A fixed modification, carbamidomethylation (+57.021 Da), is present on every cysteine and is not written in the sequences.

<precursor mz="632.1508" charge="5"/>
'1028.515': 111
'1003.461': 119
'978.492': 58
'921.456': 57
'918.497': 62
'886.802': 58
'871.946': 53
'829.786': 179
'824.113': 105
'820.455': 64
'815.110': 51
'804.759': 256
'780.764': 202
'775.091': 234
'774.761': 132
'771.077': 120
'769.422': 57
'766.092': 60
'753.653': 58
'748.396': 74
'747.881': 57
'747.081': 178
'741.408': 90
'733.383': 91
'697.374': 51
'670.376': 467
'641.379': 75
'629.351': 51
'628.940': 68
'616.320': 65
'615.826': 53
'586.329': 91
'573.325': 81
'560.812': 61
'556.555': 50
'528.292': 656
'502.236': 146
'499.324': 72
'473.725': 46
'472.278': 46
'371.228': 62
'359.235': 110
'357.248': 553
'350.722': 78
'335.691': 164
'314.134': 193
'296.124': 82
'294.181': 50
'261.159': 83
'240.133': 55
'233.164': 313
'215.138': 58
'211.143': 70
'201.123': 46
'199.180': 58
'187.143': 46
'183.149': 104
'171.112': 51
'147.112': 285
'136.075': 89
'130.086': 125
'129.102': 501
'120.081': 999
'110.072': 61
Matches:
* KELKFVTLVFRHGDRSPIDTFPTDPIK (confidence 90%)
Elemental formula: C146H230N38O40 | Calculated monoisotopic mass: 3155.7132 Da | Explained intensity: 59% | Species: Homo sapiens | Residues the ladder does not order: K1-L3, F5-V6, V9-D19, P25-I26
Labelled peaks: 110.072 immonium H; 120.081 immonium F; 129.102 y1-H2O; 130.086 y1-NH3; 147.112 y1; 183.149 internal PI-CO; 187.143 internal TL-CO; 201.123 internal VT; 211.143 internal PI; 215.138 internal TL; 240.133 b2-H2O; 296.124 internal PTD-H2O; 314.134 internal PTD; 335.691 y6^2; 357.248 y3; 371.228 b3; 472.278 y4; 499.324 b4; 573.325 y5; 670.376 y6; 733.383 y19^3; 747.081 b19^3; 771.077 y20^3; 780.764 b20^3; 804.759 y21^3; 829.786 b21^3; 886.802 y23^3; 918.497 y8

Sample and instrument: The sample was prepared from Homo sapiens. The sample: material: ejaculated spermatozoa. Tandem mass spectra were obtained by HCD.